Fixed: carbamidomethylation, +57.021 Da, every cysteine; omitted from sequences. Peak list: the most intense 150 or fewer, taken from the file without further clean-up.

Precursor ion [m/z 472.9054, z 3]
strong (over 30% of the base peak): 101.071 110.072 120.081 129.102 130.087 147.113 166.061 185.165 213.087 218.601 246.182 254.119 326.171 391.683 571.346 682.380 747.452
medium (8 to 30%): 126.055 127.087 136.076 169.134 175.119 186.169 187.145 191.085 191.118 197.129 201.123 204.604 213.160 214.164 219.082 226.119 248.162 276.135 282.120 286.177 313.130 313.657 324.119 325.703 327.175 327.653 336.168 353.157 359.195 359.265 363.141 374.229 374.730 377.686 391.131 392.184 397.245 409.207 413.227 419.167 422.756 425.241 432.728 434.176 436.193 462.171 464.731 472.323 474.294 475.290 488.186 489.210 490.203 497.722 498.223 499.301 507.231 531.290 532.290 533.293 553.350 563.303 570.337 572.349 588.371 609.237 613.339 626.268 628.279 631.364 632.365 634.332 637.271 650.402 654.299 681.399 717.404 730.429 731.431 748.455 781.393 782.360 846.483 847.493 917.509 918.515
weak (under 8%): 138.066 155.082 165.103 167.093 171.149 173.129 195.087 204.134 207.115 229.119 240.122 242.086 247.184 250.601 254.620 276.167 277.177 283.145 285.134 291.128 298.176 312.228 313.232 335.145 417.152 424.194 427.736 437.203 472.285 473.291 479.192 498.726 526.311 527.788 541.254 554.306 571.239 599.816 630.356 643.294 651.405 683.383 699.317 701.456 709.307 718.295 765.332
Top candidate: M[Oxidation]ASGHAFQPDLVK
Assignment confidence: 99%
Molecular formula: C62H97N17O19S; Calculated mass: 1415.6867 Da; Error: +5.4 ppm; Intensity explained: 39%; Measured neutral mass: 1415.694 Da
Fragment assignments: [(101.071, "Q immonium"), (110.072, "H immonium"), (120.081, "F immonium"), (129.102, "y1-H2O"), (130.087, "y1-NH3"), (147.113, "y1"), (155.082, "b2-CH4SO"), (191.085, "a2"), (219.082, "b2"), (246.182, "y2"), (247.184, "y2 M+1"), (250.601, "b5++"), (282.120, "internal SGH"), (286.177, "y5++"), (326.171, "internal PDL"), (327.175, "internal PDL M+1"), (353.157, "internal ASGH"), (359.265, "y3"), (425.241, "internal PDLV"), (436.193, "b5-CH4SO"), (507.231, "b6-CH4SO"), (527.788, "y9++"), (571.346, "y5"), (572.349, "y5 M+1"), (599.816, "y11++"), (654.299, "b7-CH4SO"), (681.399, "y6-H2O"), (682.380, "y6-NH3"), (683.383, "y6-NH3 M+1"), (718.295, "b7"), (782.360, "b8-CH4SO"), (846.483, "y7"), (847.493, "y7 M+1"), (917.509, "y8"), (918.515, "y8 M+1")]

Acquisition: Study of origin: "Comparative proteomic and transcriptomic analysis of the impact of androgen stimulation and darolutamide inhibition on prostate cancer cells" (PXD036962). The sample originates from Homo sapiens. Sample details: strain: VCaP; material: prostate cancer cell line. The peptides come from proteins digested with trypsin. Instrument and fragmentation method: Q Exactive Plus, HCD.